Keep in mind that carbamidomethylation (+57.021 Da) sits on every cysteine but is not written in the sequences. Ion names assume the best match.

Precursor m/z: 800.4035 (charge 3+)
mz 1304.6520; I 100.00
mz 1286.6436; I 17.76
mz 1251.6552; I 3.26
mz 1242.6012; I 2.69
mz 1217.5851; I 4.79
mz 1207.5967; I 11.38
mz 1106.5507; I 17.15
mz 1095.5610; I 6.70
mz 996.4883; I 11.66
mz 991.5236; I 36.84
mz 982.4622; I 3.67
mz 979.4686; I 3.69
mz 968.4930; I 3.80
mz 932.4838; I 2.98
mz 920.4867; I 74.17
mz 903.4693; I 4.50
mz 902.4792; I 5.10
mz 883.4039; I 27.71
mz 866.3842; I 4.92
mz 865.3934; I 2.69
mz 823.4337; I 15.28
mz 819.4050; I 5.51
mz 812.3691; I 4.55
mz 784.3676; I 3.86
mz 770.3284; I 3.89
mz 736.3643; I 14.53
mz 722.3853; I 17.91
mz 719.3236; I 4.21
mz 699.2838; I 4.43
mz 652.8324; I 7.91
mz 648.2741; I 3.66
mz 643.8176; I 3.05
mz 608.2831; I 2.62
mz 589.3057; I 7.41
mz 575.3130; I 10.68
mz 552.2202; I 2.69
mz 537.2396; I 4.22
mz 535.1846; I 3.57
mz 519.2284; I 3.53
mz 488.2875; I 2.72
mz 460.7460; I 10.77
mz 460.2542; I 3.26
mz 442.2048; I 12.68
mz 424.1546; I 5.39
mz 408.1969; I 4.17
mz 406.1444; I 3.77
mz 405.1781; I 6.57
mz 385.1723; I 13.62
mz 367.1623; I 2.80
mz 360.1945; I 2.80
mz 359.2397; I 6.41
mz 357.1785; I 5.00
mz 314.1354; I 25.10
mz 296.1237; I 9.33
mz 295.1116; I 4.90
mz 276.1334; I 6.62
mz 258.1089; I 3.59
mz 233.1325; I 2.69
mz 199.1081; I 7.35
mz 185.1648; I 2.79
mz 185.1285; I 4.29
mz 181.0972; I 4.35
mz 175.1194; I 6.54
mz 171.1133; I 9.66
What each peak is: 171.11: int(PT-CO), 175.12: y1, 181.10: int(PT-H2O), 185.13: b2, 199.11: int(PT), 258.11: int(QE), 276.13: int(FQ), 295.11: int(FM(+15.99)), 296.12: int(PTD-H2O), 314.14: int(PTD), 359.24: y3, 360.19: int(M(+15.99)IV), 385.17: int(PTDA), 405.18: int(FQE), 406.14: int(EFM(+15.99)-H2O), 408.20: int(FM(+15.99)I), 424.15: int(EFM(+15.99)), 460.25: b4, 460.75: y8^2, 488.29: y4, 537.24: int(EFM(+15.99)I), 575.31: y5, 589.31: b5, 643.82: y12-H2O^2, 652.83: y12^2, 722.39: y6, 736.36: b6, 819.41: b7-CH4SO, 823.43: y7, 865.39: b7-H2O, 866.38: b7-NH3, 883.40: b7, 902.48: y8-H2O, 920.49: y8, 932.48: b8-CH4SO, 968.49: a8, 979.47: b8-NH3, 991.52: y9, 996.49: b8, 1095.56: b9, 1106.55: y10, 1207.60: y11, 1286.64: y12-H2O, 1304.65: y12
Top hit: LAFQEFM(+15.99)IVPTDAPTFSEALR, probability 99%
Mods: oxidation on M7 | Molecular formula: C110H167N25O33S | Error: +0.3 ppm | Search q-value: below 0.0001 | From protein: Enolase (FUG_LOCUS580624, A0A2H3FXN8) | Species: Gibberella zeae | Order taken from the database: L1-A2, F3-Q4, A19-L20

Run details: This one is from Fusarium graminearum. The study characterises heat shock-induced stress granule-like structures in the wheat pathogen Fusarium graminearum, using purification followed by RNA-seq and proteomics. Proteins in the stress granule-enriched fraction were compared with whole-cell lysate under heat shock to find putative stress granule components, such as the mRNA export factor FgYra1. The sample: extract: stress granule-enriched fraction. The protein sample was treated with trypsin for digestion. Which instrument? Q Exactive.